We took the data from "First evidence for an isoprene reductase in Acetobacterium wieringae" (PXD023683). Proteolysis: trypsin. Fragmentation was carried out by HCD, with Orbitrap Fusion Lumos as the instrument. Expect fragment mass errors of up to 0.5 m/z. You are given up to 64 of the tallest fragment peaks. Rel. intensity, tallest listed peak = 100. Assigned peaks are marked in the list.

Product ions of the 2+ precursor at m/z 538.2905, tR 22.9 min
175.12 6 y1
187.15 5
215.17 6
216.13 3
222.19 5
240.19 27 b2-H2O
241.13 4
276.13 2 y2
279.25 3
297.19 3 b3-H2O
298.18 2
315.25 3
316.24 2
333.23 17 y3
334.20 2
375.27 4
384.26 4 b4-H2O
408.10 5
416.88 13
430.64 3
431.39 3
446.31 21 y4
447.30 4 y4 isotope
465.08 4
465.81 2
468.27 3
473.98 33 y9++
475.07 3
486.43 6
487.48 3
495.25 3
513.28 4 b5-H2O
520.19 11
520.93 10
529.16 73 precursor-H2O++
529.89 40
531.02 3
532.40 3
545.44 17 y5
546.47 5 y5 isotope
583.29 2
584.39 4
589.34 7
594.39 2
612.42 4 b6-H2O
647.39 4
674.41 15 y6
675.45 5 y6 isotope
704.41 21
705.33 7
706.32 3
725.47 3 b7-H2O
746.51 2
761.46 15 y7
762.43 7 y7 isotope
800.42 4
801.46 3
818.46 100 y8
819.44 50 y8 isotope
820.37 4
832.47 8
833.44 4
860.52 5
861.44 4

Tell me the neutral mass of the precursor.
Neutral mass: 1074.566 Da; formula: (m/z − 1.00728) × 2.

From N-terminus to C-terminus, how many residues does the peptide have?
Length: 10 residues.

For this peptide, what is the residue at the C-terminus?
R = arginine.

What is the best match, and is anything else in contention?
EKGSEVLGTR (99%)

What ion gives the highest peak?
m/z 818.46 represents y8, namely the last 8 residues (GSEVLGTR), charge 1+.

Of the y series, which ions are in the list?
y1, y2, y3, y4, y5, y6, y7, y8 and y9.

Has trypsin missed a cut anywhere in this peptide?
Total missed: 1 (after K2).

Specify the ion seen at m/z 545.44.
m/z 545.44, ion y5, the last 5 residues (VLGTR), charge 1+.